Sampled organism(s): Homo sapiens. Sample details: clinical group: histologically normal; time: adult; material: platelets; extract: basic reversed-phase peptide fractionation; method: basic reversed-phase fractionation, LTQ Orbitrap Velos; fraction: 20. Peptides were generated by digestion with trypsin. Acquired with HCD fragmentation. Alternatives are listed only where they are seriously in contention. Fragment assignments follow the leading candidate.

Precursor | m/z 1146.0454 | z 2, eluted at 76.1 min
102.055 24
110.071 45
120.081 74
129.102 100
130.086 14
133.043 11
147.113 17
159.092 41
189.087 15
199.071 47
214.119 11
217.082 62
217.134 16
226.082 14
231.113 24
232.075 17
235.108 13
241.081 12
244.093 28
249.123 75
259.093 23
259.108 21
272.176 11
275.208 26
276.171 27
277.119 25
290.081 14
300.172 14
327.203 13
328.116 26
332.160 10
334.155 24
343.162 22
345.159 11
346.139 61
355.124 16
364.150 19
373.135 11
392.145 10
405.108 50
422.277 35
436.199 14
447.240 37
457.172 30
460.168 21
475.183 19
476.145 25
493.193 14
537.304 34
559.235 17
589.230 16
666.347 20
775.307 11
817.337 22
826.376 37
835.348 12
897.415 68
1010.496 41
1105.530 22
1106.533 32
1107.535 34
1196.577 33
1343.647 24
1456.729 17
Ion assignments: 129.10: y1-18, 249.12: a2, 120.08: F immonium, 897.42: y7, 217.08: int(SE), 346.14: b3-18, 405.11: int(C(cam)ED), 199.07: int(SE-18), 1010.50: y8, 159.09: W immonium, 826.38: y6, 447.24: int(LFW), 422.28: y3, 537.30: y4, 1196.58: y9, 244.09: int(EN), 276.17: int(FK), 275.21: y2, 277.12: b2, 476.15: int(AC(cam)ED), 1343.65: y10, 102.06: a1, 334.16: int(FW), 259.09: int(EE), 817.34: b7-18, 343.16: int(ENV), 460.17: int(SEEN), 259.11: b2-18, 666.35: y5, 475.18: b4-18, 364.15: b3, 1456.73: y11, 147.11: y1, 232.08: int(AC(cam)), 355.12: int(EEN-18), 189.09: int(SE-28), 290.08: int(C(cam)E), 300.17: int(WL), 130.09: y1-17, 226.08: int(EN-18), 493.19: b4, 235.11: int(FS), 327.20: int(NVL), 835.35: b7, 241.08: int(EE-18), 133.04: C(cam) immonium, 214.12: int(NV), 373.14: int(EEN), 345.16: int(LAC(cam)), 272.18: int(WL-28), 392.15: int(EDF)
Proposed sequence: EFSEENVLFWLAC(cam)EDFKK (99%)
Precursor mass error: +6.4 ppm | Matched intensity: 83% | From protein: Regulator of G-protein signaling 10 (RGS10, O43665) | Position in protein: 62-79 | Organism: Homo sapiens